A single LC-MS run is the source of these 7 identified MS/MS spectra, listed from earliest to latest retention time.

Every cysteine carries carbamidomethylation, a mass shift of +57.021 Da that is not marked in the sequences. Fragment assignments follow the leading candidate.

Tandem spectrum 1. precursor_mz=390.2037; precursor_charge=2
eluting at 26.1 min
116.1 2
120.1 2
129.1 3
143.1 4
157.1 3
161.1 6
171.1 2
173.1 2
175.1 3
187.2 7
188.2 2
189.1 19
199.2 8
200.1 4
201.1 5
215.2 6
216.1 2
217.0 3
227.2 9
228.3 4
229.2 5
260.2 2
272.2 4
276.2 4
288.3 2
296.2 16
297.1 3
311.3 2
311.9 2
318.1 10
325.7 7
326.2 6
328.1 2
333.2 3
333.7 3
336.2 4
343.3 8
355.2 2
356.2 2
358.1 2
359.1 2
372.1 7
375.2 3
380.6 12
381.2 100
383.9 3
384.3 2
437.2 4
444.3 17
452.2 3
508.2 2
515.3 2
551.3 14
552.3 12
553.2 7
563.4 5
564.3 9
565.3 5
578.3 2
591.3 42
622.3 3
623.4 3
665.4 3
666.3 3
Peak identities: 157.1 y1-H2O, 161.1 a2, 175.1 y1, 189.1 b2, 272.2 y2, 296.2 y5++, 318.1 b3-H2O, 326.2 y3-NH3, 336.2 b3, 343.3 y3, 381.2 precursor-H2O++, 437.2 b4, 444.3 y4, 591.3 y5
Top hit: STFTAPR (confidence 99%)
Formula: C34H54N10O11 | Cleavages seen: 5 of 6 | Order not fixed by the main ion series: S1-T2

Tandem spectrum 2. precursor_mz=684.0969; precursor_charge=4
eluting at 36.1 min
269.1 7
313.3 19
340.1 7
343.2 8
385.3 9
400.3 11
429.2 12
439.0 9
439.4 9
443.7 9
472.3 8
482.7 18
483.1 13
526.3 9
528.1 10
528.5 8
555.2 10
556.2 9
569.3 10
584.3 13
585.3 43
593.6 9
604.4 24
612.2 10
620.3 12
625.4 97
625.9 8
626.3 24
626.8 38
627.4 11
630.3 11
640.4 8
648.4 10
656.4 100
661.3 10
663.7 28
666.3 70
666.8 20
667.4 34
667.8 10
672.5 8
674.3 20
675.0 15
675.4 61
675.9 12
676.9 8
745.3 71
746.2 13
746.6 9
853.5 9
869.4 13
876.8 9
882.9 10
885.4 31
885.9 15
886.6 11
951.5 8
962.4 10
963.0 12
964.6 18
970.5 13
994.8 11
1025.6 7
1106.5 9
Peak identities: 313.3 y5++, 385.3 b4-NH3, 400.3 y3, 526.3 y15+++, 528.5 y4, 555.2 y16+++, 625.4 y5, 630.3 b6, 745.3 b7 or y21+++, 869.4 y25+++, 882.9 y17++, 885.4 b17++, 962.4 b19++, 964.6 y9, 970.5 b9
Top hit: KGSEVEDPQTSPDKGTLPGNAPQRPK (confidence 90%)
Formula: C115H189N35O42 | Cleavages seen: 10 of 25 | Order not fixed by the main ion series: G2-E6, D7-Q9, P12-L17, P18-G19, N20-A21, R24-K26

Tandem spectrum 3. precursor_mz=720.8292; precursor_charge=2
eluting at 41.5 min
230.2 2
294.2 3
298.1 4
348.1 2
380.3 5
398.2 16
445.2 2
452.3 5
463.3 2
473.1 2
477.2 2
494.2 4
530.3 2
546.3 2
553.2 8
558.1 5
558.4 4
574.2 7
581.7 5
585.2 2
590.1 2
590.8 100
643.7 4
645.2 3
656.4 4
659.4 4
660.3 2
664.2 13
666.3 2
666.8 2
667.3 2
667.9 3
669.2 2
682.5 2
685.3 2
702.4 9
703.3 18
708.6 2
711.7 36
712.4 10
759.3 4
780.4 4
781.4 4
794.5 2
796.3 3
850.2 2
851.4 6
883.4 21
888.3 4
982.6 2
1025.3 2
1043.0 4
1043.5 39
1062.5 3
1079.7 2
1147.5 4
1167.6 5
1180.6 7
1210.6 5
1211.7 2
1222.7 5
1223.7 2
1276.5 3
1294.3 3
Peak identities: 294.2 y2, 398.2 b3, 452.3 y4, 553.2 y5, 558.1 b4, 590.8 y10++, 645.2 b5, 664.2 y6-H2O or y11++, 711.7 precursor-H2O++, 759.3 b6, 796.3 y7, 883.4 y8, 888.3 b7, 1043.5 y9, 1147.5 b10, 1180.6 y10, 1276.5 b11-H2O
Top hit: LFHCSNETGTFK (confidence 99%)
Formula: C63H93N17O20S | Cleavages seen: 8 of 11 | Order not fixed by the main ion series: L1-F2, G9-T10, F11-K12

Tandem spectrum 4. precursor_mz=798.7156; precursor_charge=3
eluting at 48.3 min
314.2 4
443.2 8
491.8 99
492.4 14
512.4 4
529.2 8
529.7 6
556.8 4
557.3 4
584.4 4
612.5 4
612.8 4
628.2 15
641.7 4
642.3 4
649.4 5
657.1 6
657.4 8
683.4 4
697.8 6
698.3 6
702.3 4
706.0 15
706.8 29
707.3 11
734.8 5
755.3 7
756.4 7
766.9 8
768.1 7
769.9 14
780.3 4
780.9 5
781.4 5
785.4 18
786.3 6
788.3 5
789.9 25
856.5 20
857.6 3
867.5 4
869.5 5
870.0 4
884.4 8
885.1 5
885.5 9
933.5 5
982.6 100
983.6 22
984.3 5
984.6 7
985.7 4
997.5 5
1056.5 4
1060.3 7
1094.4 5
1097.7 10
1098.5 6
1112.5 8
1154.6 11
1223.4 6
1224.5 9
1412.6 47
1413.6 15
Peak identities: 314.2 b3, 491.8 y9++, 529.2 b5, 649.4 b12++, 657.4 b6, 706.0 y13++, 706.8 b13++, 755.3 b14++, 769.9 y14++, 785.4 b7, 786.3 b7 isotope, 856.5 b8, 857.6 b8 isotope, 867.5 y8-H2O, 869.5 y16++, 885.5 y8, 933.5 y17++, 982.6 y9, 983.6 y9 isotope, 997.5 y18++, 1097.7 y10, 1112.5 b10, 1154.6 y11, 1412.6 b13, 1413.6 b13 isotope
Top hit: GQQSQQQAQQQGDPPPMTAIQK (confidence 99%)
Formula: C98H160N32O36S | Cleavages seen: 12 of 21 | Order not fixed by the main ion series: G1-Q3, P15-K22

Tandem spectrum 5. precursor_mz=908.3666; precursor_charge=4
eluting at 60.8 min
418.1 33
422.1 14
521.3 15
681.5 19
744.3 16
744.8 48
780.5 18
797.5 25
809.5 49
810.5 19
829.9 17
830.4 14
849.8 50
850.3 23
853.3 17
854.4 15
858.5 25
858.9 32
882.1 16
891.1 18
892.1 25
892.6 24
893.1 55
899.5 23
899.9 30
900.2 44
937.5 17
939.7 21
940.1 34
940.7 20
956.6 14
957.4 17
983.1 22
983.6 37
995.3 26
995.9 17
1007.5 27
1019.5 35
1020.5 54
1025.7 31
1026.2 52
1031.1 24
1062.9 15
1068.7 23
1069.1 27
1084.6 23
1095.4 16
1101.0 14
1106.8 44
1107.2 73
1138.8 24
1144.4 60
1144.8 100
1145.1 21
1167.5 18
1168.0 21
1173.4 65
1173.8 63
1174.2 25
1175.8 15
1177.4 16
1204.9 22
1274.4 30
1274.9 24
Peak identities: 422.1 y3, 521.3 y4, 797.5 b7-NH3, 849.8 y22+++, 853.3 y7, 892.6 y23+++, 937.5 y16++, 956.6 b9, 995.3 y17++, 1025.7 y27+++, 1068.7 y28+++, 1084.6 b10, 1106.8 y29+++, 1144.4 y30+++, 1173.4 y31+++, 1274.4 y10
Top hit: ISLNEQEAAKPTCEADCSGHGTCFNGDCVCDK (confidence 99%)
Formula: C143H224N44O57S5 | Cleavages seen: 13 of 31 | Order not fixed by the main ion series: Q6-A9, P11-A15, C17-T22, C23-N25, G26-C28, C30-K32

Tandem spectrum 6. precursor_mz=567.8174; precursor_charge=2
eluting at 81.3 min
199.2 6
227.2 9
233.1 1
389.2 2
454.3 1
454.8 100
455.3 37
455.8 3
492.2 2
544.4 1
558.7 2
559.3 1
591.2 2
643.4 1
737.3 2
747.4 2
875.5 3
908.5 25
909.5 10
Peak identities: 199.2 a2, 227.2 b2, 454.8 y8++, 492.2 y4, 544.4 b5, 643.4 b6, 737.3 y6-NH3, 908.5 y8, 909.5 y8 isotope
Top hit: LLPGYVSVMR (confidence 90%)
Formula: C52H87N13O13S | Cleavages seen: 3 of 9 | Order not fixed by the main ion series: P3-Y5, S7-R10

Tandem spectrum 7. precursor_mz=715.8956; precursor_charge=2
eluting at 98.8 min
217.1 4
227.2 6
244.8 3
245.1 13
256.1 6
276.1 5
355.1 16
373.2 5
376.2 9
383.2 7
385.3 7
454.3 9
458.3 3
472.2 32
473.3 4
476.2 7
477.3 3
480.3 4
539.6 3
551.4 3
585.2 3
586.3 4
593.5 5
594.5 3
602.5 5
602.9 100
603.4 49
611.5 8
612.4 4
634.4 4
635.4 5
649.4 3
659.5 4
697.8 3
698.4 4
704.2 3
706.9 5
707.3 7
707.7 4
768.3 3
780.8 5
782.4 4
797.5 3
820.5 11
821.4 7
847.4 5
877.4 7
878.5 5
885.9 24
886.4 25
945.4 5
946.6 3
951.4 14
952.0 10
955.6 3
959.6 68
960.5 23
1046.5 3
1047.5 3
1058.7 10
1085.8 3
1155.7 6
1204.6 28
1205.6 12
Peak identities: 217.1 y2-NH3, 227.2 b2, 383.2 a4, 476.2 y4, 477.3 y4 isotope, 480.3 b5-H2O, 602.9 y11++, 611.5 b6, 634.4 y6, 659.5 y12++, 706.9 precursor-H2O++, 797.5 b7, 820.5 y7, 821.4 y7 isotope, 955.6 b9, 1204.6 y11, 1205.6 y11 isotope
Top hit: ILPSSLWSAELSK (confidence 90%)
Formula: C66H107N15O20 | Cleavages seen: 5 of 12 | Order not fixed by the main ion series: P3-L6, S8-A9, E10-K13

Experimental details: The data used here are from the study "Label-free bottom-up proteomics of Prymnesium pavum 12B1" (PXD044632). The sample derives from Prymnesium parvum. Cleaved with trypsin. For these measurements the instrument was Orbitrap Fusion and fragmentation was done by CID. Fragment tolerance: 0.5 m/z.